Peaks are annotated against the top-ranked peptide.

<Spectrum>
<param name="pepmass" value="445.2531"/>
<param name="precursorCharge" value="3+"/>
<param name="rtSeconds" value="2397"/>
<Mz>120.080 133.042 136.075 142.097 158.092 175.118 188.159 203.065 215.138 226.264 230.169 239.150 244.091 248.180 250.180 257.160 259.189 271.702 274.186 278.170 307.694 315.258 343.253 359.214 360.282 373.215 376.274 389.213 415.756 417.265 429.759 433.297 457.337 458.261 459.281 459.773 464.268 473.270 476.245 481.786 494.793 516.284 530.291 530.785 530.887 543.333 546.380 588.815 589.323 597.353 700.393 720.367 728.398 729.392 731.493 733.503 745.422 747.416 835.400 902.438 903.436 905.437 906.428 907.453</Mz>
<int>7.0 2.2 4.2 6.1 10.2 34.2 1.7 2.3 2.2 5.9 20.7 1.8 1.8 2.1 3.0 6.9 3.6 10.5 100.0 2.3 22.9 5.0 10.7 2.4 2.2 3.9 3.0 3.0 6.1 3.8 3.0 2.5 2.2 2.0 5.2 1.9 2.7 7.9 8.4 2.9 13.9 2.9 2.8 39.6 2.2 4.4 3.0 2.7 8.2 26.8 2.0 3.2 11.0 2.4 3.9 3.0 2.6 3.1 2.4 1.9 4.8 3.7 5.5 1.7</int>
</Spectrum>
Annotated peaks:
ion	m/z
y2	274.186
b7++	530.785
y1	175.118
b3-NH3	597.353
b3++	307.694
tag ion	230.169
b4-NH3	728.398
b1	343.253
y1-NH3	158.092
y4	476.245
y5	589.323
b6++	473.270
y2-NH3	257.160
a1	315.258
b4++	373.215
y6	720.367
b5++	429.759
b2++	250.180
y3	389.213
b6-H2O++	464.268
b4	745.422
y7	835.400
internal SD	203.065
Candidate peptides: {"(tmt)-LRDMLSDVR": "99%"}
Chemical formula: C53[13C]4H101N16[15N]O17S | Mass error: -0.9 ppm | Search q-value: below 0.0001 | Species: Homo sapiens | Observed mass: 1332.737 Da | Order taken from the database: none

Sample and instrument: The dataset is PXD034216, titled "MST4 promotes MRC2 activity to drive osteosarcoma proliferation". Sample from Homo sapiens. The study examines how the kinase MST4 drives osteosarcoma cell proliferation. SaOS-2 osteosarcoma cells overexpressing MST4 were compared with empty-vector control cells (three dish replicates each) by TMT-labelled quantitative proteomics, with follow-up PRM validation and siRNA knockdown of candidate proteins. Sample conditions: strain: SaOS-2; material: osteosarcoma cells; tmt mix: MST4 overexpression and empty vector control, three replicates each. Proteins were cut into peptides with trypsin. Run on Orbitrap Fusion, fragmented with HCD.